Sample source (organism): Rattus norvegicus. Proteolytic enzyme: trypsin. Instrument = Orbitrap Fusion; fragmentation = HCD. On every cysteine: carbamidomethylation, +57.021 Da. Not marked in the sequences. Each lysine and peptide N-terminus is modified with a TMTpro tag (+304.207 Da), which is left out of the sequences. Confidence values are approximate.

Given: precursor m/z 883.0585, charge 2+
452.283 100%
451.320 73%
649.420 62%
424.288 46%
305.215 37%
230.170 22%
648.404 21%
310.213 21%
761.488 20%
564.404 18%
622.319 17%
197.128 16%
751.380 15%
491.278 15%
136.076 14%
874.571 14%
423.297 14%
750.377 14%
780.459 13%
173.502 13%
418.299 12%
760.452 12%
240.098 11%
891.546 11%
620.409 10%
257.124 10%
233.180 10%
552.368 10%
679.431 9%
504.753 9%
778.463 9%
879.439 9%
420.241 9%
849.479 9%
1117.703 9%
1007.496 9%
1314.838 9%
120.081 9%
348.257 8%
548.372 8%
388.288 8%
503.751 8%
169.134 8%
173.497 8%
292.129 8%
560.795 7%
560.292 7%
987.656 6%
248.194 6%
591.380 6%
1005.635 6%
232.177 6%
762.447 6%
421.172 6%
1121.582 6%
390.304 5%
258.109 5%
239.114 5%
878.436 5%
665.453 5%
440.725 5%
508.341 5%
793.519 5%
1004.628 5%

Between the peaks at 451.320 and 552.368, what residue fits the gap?
A difference of 101.048 is observed; it matches threonine (T), residue mass 101.048.

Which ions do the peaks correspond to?
451.32 -> y1 +K | 552.37 -> y2 +T | 649.42 -> y3 +P | 778.46 -> y4 +E | 891.55 -> y5 +L | 1004.63 -> y6 +I | 452.28 -> b1 +F | 648.40 -> b3 +PV | 761.49 -> b4 +L | 874.57 -> b5 +I | 987.66 -> b6 +L | 760.45 -> y4-H2O | 424.29 -> a1 | 620.41 -> a3 | 169.13 -> internal PV-CO | 197.13 -> internal PV | 310.21 -> internal PVL | 423.30 -> internal PVLI | 120.08 -> imm F | 305.22 -> whole tag

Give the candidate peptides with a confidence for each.
FPVLILEPTK
Est. probability: 99%
Probably mixed in: DAMQQQLAEYQELLDIK [z=3] - 491.28 -> b2 | 564.40 -> y2 | 622.32 -> b3 | 679.43 -> y3 | 750.38 -> b4 | 878.44 -> b5